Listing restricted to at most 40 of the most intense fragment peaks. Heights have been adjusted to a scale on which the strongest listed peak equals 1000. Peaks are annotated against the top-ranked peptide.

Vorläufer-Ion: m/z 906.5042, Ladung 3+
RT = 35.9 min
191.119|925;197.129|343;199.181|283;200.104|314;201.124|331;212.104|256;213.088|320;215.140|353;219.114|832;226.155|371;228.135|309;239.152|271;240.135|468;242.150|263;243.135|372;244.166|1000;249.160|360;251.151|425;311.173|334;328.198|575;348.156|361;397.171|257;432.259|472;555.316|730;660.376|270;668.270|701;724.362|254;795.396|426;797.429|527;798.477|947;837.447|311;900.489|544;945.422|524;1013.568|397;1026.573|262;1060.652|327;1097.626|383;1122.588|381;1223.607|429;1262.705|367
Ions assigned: 226.16 is y(2)-H2O; 239.15 is b(2)-H2O; 240.14 is b(2)-NH3; 244.17 is y(2); 311.17 is b(3)-NH3; 328.20 is b(3); 397.17 is internal-PPSD; 555.32 is y(5)-H2O; 724.36 is b(7); 797.43 is y(23)+++; 798.48 is y(7); 837.45 is b(8); 900.49 is parent-H2O+++; 1026.57 is y(9); 1097.63 is y(10); 1122.59 is b(11)
Top candidate: KQAPPSDLLGDLSGLQADLPKDLTPK (prob. 90%)
Mods: none | Calculated mass: 2716.4647 Da | Intensity explained: 43% | From protein: LysM domain-containing protein (NITMOv2_2298, A0A0K2GCW8) | Position in protein: 130-155 | Organism: Nitrospira moscoviensis | Precursor neutral mass: 2716.491 Da | Stretches of unproven order: K1-A3, P4-D7, L9-D11, L12-Q16, D18-L19, P20-T24, P25-K26

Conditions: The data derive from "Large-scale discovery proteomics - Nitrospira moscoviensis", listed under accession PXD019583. Species sampled: Nitrospira moscoviensis. Sample conditions: strain: M-1; genome: NZ_CP011801.1; material: cells; medium: NOB mineral salts medium with nitrite; setting: membrane bioreactor, steady state; extract: membrane protein fraction (DDM solubilised). The enzyme used for digestion was trypsin. Instrument of acquisition: Q Exactive.